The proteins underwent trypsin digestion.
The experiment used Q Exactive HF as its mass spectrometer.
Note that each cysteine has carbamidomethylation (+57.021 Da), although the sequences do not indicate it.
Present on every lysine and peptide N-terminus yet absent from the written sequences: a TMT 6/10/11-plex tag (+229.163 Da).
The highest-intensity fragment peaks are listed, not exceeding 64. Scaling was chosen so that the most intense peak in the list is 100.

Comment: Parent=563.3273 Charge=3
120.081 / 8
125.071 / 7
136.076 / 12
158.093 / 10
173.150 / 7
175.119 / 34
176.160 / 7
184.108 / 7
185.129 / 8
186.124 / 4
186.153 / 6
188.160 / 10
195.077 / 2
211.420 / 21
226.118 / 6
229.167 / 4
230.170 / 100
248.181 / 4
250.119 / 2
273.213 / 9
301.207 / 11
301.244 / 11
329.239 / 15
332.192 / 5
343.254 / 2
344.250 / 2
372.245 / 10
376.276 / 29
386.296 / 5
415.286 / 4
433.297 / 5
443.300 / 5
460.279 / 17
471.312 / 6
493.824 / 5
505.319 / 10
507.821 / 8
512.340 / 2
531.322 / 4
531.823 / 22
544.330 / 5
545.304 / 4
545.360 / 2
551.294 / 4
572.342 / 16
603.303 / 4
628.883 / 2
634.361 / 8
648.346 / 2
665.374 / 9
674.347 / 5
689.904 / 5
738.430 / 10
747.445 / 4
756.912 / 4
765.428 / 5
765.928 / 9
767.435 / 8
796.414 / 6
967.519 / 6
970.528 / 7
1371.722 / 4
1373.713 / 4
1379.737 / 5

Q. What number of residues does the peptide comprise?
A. It contains 11 residues.

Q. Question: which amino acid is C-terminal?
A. Arginine, symbol R.

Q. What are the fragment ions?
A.
175.119 y1+ +R
545.304 y4+ +IQE
674.347 y5+ +E
301.207 b1+ +A
372.245 b2+ +A
471.312 b3+ +V
443.300 b5++ +GK
507.821 b6++ +E
572.342 b7++ +E
628.883 b8++ +I
158.093 y1-NH3+
273.213 a1+
344.250 a2+
544.330 internal-GKE
230.170 tag ion

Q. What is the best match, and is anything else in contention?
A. AAVGKEEIQER - high, 99%

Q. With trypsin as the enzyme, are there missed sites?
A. The enzyme failed to cut after K5, giving a count of 1.

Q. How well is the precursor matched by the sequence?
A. The error is -4.1 ppm, given a calculated m/z of 563.3296.